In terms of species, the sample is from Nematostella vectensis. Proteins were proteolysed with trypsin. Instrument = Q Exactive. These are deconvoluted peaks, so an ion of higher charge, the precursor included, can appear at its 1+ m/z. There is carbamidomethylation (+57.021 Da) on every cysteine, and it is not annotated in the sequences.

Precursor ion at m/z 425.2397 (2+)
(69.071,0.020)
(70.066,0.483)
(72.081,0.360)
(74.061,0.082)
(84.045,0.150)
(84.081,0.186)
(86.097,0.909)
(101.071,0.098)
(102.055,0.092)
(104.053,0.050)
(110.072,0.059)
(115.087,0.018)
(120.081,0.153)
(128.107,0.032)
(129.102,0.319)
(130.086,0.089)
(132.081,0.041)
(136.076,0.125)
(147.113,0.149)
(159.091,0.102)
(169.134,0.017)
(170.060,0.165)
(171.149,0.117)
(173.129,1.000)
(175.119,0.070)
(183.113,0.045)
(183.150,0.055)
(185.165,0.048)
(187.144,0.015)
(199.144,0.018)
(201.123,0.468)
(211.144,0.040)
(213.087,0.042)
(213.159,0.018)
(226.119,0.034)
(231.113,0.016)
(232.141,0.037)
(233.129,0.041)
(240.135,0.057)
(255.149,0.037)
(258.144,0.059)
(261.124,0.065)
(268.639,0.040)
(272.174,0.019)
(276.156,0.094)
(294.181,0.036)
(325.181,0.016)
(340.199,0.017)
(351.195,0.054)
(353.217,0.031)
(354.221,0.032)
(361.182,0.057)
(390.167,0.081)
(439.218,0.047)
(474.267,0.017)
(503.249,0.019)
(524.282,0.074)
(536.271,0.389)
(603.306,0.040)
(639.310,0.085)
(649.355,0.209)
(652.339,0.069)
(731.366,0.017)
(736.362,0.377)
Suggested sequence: TVIPYEK [highly likely]
Elemental formula: C40H64N8O12 | Error: +0.6 ppm | Explained intensity: 73% | Bonds covered: 5 of 6 | Order not shown by the fragments: T1-V2
Labelled peaks: y1 = 147.11; y2 = 276.16; y3 = 439.22; y4 = 536.27; y4^2 = 268.64; y5 = 649.36; y5^2 = 325.18; b2 = 201.12; y1-H2O = 129.10; y1-NH3 = 130.09; y2-H2O = 258.14; b2-H2O = 183.11; a1 = 74.06; a2 = 173.13; int(IP-CO) = 183.15; int(VI-CO) = 185.17; int(IP) = 211.14; int(VI) = 213.16; int(PY-CO) = 233.13; int(PY) = 261.12; int(PYE) = 390.17; int(IPYE) = 503.25; immonium P = 70.07; immonium V = 72.08; immonium E-H2O = 84.05; immonium K-NH3 = 84.08; immonium L/I = 86.10; immonium E = 102.06; immonium Y = 136.08